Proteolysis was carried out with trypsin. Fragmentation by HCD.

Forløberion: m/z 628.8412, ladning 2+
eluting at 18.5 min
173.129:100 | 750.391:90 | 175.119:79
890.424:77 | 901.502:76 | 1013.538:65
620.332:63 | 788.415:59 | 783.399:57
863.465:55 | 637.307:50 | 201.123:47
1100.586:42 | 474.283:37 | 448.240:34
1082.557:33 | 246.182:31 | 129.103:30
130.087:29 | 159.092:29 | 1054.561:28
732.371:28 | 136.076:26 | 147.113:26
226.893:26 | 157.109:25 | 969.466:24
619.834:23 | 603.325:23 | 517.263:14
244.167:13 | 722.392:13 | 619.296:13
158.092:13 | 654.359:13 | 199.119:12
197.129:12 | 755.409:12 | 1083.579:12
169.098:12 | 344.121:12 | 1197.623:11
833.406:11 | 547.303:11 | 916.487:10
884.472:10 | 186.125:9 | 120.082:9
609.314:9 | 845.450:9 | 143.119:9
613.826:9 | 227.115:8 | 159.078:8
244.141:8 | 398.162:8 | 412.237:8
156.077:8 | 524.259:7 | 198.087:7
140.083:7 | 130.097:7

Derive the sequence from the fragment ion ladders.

Precursor: m/z 628.8412; charge: 2+; neutral mass: 1255.668 Da.

y ladder from the C-terminus, baseline water + proton = 19.018:
y1 175.119: +156.101 = R
y3 474.283: +299.164 = possibly L/I + W
y4 603.325: +129.042 = E
y5 732.371: +129.046 = E
y6 845.450: +113.079 = L/I
y7 916.487: +71.037 = A
y8 1013.538: +97.051 = P
y9 1100.586: +87.048 = S
Step from the final y ion to the whole peptide (MH+): 156.09 = R

b-ion series, N-terminus onward, starting at 1.007 (a proton):
b2 244.141: +243.134 = possibly D + K, or R + S
b4 412.237: +168.096 = possibly A + P
b6 654.359: +242.122 = possibly E + L/I, or K + N
b7 783.399: +129.040 = E
b8 969.466: +186.067 = W
b9 1082.557: +113.091 = L/I
From the last b ion up to MH+ less water: 156.11 = R

So the match is RSPAIEEWLR, and its mass works out to 1255.667 Da. The steps do not tell L from I, so the letters chosen there are not shown by the ladders.

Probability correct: 99%
What each peak is:
  175.12 y1
  474.28 y3
  603.33 y4
  732.37 y5
  845.45 y6
  916.49 y7
  1013.54 y8
  1100.59 y9
  244.14 b2
  412.24 b4
  654.36 b6
  783.40 b7
  969.47 b8
  1082.56 b9
  157.11 y1-H2O
  158.09 y1-NH3
  227.12 b2-NH3
  755.41 a7
  619.83 p-H2O²⁺
  620.33 p-NH3²⁺
  159.09 W immonium